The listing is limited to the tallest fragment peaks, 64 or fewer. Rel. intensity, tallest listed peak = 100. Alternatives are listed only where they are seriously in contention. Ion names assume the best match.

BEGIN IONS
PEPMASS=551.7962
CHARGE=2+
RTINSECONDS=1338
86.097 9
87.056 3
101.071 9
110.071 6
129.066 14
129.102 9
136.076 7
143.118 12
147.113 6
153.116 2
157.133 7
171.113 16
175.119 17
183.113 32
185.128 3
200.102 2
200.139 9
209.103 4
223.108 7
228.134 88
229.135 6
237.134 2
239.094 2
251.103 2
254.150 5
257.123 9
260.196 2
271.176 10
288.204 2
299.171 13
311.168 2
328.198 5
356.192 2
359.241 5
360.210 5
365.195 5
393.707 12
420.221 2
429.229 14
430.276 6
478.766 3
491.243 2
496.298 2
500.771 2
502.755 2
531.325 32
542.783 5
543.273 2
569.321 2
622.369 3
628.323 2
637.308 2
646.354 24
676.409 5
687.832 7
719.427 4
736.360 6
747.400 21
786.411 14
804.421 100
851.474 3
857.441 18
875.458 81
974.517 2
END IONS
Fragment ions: y(1) (175.12) | y(2) (288.20) | y(3) (359.24) | y(4) (430.28) | y(5) (531.33) | y(6) (646.35) | y(7) (747.40) | y(8) (804.42) | y(9) (875.46) | y(10) (974.52) | b(2) (129.07) | b(3) (228.13) | b(4) (299.17) | b(5) (356.19) | y(2)-NH3 (271.18) | y(7)-H2O++ (365.20) | y(8)-H2O (786.41) | y(8)-H2O++ (393.71) | y(9)-H2O (857.44) | y(9)-H2O++ (429.23) | y(10)-H2O++ (478.77) | a(2) (101.07) | a(3) (200.14) | a(5) (328.20) | precursor-H2O++ (542.78) | internal AV-CO (143.12) | internal AI-CO (157.13) | internal AV (171.11) | internal AI (185.13) | L/I immonium (86.10)
Proposed sequence: GAVAGTDTAAIR (99%)
Modified residues: none
Precursor mass error: +0.0 ppm
Explained intensity: 78%
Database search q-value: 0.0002
Observed mass: 1101.578 Da
Stretches of unproven order: G1-A2

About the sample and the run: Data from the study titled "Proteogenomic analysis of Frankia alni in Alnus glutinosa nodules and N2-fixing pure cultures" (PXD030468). Species sampled: Frankia alni. The sample: strain: ACN14a. Enzyme used for proteolysis: trypsin. Spectra from Q Exactive HF.